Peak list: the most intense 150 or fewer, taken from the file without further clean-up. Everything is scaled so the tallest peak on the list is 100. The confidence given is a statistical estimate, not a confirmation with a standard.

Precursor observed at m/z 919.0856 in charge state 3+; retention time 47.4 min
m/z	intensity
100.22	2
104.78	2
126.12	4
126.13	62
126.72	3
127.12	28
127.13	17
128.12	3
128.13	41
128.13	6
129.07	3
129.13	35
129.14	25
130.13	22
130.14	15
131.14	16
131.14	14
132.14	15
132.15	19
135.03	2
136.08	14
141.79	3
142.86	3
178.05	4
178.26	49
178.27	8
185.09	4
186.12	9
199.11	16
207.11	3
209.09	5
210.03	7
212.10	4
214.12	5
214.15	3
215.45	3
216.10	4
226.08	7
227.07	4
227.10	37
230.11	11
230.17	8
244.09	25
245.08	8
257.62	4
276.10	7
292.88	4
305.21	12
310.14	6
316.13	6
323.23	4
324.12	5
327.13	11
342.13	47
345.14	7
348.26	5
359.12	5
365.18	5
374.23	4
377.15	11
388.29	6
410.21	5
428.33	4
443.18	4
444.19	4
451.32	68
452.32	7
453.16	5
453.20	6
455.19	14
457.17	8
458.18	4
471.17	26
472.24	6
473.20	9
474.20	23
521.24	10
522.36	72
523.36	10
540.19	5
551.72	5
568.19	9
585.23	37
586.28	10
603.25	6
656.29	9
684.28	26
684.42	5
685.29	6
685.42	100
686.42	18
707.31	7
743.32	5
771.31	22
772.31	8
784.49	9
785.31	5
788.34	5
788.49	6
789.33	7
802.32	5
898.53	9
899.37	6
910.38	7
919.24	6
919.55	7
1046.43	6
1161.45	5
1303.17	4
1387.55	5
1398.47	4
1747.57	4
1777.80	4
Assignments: 451.32 y1, 522.36 y2, 685.42 y3, 784.49 y4, 898.53 y5, 227.10 b2, 603.25 b5, 789.33 b6, 1046.43 b8, 1161.45 b9, 1387.55 b11, 209.09 b2-H2O, 310.14 b3-H2O, 457.17 b4-H2O, 585.23 b5-H2O, 771.31 b6-H2O, 899.37 b7-H2O, 199.11 a2, 186.12 internal-NV-CO, 214.12 internal-NV, 216.10 internal-EN-CO, 226.08 internal-EN-H2O, 227.07 internal-ED-H2O, 244.09 internal-EN, 245.08 internal-ED, 276.10 internal-M(ox)Q, 324.12 internal-EDP-H2O, 342.13 internal-EDP, 359.12 internal-DEN, 377.15 internal-TM(ox)Q, 444.19 internal-WQE, 453.20 internal-PEPE, 471.17 internal-EDPE, 474.20 internal-PTM(ox)Q, 684.28 internal-PEDENV, 788.34 internal-PTM(ox)QWQ, 136.08 imm. Y, 305.21 intact tag, 126.12 reporter ion, 126.13 reporter ion, 127.12 reporter ion, 127.13 reporter ion, 128.12 reporter ion, 128.13 reporter ion, 128.13 reporter ion, 129.13 reporter ion, 129.14 reporter ion, 130.13 reporter ion, 130.14 reporter ion, 131.14 reporter ion, 131.14 reporter ion, 132.14 reporter ion, 132.15 reporter ion, 452.32 y1+i, 523.36 y2+i, 685.29 internal-PEDENV+i, 686.42 y3+i, 772.31 b6-H2O+i
Peptide call: EPTM(ox)QWQEDPEPEDENVYAK(tmtpro)
How sure: almost certain
Alternatives: nothing close
Mods: oxidation on M4 and a TMTpro tag on K20; Chemical formula: C113[13C]7H176N26[15N]2O44S; Theoretical neutral mass: 2754.2291 Da; Intensity explained: 75%; Bonds covered: 11 of 19; Taxon: Mus musculus; Precursor neutral mass: 2754.235 Da; Residues the ladder does not order: E1-P2, T3-Q5, Q7-E8, P10-E11, P12-E15

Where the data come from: Biological source: Mus musculus. Sample conditions: material: heart. Proteins were proteolysed with trypsin. Fragment spectra were generated by HCD and measured on Orbitrap Fusion Lumos.